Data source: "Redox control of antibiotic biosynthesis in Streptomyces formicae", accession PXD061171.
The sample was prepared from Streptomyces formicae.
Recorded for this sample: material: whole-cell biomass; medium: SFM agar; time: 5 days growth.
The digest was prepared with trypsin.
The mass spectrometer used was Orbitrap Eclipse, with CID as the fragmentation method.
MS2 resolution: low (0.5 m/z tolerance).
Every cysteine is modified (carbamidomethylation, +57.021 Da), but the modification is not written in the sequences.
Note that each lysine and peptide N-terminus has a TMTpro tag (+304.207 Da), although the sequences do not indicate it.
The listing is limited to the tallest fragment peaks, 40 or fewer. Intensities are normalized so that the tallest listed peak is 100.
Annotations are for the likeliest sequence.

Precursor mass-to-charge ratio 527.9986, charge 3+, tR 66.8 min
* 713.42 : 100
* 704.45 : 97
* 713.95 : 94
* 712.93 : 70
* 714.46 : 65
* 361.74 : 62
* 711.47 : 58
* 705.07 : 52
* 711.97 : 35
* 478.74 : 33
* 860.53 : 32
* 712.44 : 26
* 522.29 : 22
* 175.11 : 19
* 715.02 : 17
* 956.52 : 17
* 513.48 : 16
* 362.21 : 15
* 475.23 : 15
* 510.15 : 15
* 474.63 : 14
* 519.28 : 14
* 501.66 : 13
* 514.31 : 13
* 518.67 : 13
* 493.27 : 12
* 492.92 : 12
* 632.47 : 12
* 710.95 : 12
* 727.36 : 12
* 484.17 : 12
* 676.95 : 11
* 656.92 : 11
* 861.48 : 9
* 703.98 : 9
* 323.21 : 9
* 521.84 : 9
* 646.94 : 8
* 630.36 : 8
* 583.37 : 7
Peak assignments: {"175.11": "y1 +R", "361.74": "y3++ +KD", "519.28": "b2 +IT", "632.47": "b3 +L", "860.53": "b5 +ID", "646.94": "b6++ +K", "704.45": "b7++ +D", "522.29": "precursor-H2O+++", "861.48": "b5 isotope"}
Suggested sequence: ITLIDKDR
Reliability: fairly high
PTMs: only the fixed ones
Formula: C58[13C]14H126N14[15N]4O20
Share of listed intensity explained: 26%
Cleavages seen: 5 of 7
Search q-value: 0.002
Neutral mass: 1580.974 Da